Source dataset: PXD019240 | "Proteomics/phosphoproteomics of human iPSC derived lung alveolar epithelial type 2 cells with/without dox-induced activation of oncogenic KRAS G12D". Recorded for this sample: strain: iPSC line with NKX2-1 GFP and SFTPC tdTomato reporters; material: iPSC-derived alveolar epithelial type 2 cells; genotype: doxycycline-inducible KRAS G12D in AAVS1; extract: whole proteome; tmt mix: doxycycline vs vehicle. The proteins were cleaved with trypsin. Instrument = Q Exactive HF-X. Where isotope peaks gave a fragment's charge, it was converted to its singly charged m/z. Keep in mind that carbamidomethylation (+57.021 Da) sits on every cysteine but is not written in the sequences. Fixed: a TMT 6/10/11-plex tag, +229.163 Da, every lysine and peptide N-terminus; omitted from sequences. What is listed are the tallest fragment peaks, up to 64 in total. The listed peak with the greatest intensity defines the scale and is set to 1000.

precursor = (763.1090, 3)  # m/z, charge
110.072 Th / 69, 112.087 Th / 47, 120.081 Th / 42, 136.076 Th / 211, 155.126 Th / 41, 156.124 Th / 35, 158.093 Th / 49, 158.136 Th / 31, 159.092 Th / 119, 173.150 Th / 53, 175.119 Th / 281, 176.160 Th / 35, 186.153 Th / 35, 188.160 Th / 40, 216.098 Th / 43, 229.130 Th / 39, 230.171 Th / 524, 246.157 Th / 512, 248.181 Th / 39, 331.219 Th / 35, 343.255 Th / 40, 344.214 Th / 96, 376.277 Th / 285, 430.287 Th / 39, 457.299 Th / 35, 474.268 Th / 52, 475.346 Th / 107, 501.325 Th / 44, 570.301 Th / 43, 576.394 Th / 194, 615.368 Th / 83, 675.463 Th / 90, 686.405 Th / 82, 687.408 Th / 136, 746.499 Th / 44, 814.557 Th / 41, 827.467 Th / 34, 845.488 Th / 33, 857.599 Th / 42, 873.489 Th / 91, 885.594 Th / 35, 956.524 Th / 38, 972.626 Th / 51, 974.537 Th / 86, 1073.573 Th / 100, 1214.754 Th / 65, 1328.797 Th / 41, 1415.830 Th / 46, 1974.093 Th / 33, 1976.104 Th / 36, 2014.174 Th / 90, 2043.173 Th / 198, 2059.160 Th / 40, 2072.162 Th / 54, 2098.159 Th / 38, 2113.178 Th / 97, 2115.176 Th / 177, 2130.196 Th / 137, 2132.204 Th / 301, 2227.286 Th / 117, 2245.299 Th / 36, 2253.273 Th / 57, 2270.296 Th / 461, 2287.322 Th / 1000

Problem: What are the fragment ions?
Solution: y1 +R at 175.12, y2 +A at 246.16, y4 +VE at 474.27, y9 at 1073.57, b1 +N at 344.21, b2 +L at 457.30, b3 +K at 814.56, b4 +A at 885.59, b5 +S at 972.63, b7 +LE at 1214.75, b8 +N at 1328.80, b9 +S at 1415.83, y1-NH3 at 158.09, y2-NH3 at 229.13, a4 at 857.60, p at 2287.32, Imm-R-NH3 at 112.09, intact tag at 230.17

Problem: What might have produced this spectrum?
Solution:
1) NLKASLENSLREVEAR: 99%

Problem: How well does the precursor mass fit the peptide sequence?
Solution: Calc. m/z 763.1093, error -0.4 ppm.

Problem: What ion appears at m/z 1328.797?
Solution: m/z 1328.797 = b8; the first 8 residues (NLKASLEN), charge 1+.

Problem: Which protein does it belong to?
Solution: Keratin, type I cytoskeletal 18 (KRT18, P05783), residues 315 to 330.